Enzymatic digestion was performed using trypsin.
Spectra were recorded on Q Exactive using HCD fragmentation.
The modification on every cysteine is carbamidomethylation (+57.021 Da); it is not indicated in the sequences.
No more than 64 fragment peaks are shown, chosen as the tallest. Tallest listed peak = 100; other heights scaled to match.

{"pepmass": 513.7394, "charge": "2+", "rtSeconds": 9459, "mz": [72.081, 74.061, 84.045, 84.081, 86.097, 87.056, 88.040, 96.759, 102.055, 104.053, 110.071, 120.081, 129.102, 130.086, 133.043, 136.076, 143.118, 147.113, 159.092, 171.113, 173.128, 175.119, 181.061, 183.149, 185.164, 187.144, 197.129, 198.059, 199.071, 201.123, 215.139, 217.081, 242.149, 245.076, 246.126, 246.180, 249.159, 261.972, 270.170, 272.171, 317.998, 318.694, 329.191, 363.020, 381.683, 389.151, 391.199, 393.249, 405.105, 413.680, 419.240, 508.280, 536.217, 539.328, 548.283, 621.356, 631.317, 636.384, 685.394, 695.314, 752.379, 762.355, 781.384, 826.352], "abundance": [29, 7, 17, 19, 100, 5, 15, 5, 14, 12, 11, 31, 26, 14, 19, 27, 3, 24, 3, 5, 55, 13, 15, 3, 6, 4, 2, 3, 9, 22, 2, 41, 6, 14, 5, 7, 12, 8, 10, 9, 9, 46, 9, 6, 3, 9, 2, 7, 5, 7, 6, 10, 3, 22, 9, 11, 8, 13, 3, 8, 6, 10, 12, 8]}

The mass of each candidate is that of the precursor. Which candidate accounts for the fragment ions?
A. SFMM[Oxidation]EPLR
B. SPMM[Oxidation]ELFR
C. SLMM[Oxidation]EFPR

C: SLMM[Oxidation]EFPR. How many b and y ions match? 1 for A, 1 for B and 8 for C.

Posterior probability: 0.98
Peak labels: 84.045 -> E-18 immonium; 86.097 -> L/I immonium; 102.055 -> E immonium; 104.053 -> M immonium; 120.081 -> F immonium; 173.128 -> a2; 175.119 -> y1; 201.123 -> b2; 272.171 -> y2; 381.683 -> y6-64(2+); 413.680 -> y6(2+); 419.240 -> y3; 548.283 -> y4; 631.317 -> y5-64; 695.314 -> y5; 762.355 -> y6-64; 826.352 -> y6